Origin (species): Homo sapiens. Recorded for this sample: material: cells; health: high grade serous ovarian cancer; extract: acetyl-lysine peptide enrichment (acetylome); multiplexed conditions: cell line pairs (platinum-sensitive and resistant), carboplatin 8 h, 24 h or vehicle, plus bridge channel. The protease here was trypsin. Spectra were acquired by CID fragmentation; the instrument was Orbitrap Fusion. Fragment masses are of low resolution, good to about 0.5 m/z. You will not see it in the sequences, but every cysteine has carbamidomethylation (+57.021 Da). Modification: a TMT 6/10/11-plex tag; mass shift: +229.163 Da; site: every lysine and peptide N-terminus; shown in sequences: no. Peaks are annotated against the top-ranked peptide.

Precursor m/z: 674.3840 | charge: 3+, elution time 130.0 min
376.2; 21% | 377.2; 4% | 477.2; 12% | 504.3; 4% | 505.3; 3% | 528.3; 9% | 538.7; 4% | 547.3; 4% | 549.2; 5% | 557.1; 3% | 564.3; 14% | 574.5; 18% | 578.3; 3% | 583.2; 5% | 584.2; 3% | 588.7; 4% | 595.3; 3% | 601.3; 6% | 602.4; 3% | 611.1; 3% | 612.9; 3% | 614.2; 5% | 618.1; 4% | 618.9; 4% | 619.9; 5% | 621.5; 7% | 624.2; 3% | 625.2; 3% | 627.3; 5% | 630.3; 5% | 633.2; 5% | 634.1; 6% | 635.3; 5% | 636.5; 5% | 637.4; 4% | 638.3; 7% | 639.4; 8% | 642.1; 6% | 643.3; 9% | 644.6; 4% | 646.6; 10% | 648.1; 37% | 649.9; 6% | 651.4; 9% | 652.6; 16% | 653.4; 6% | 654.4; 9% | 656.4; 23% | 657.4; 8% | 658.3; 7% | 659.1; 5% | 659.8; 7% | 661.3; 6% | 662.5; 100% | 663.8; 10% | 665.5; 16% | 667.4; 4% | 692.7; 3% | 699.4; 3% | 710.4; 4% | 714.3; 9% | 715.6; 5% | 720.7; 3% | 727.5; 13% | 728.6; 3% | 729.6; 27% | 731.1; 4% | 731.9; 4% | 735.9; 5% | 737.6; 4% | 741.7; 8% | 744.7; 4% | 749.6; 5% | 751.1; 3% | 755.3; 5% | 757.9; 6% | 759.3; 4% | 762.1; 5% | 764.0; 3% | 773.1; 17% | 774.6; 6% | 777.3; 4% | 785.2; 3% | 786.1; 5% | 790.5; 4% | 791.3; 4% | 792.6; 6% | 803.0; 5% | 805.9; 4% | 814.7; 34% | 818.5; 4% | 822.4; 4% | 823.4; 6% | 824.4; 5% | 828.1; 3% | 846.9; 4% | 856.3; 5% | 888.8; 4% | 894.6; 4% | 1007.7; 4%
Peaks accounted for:
376.2: y1 +K
477.2: y2 +T
564.3: y3 +S
727.5: y4 +Y
894.6: b5
648.1: b9^2+
729.6: b10^2+ +Y
773.1: b11^2+ +S
714.3: b4-NH3
574.5: b8-H2O^2+
814.7: b12-H2O^2+
377.2: y1 M+1
728.6: y4 M+1
Peptide matches:
- QLFLYLSAEYSTK	90%
Modifications: only the fixed ones
Monoisotopic mass: 2020.1287 Da
Intensity explained: 28%
Backbone bonds with an ion: 5 of 12
Taxon: Homo sapiens
Measured neutral mass: 2020.130 Da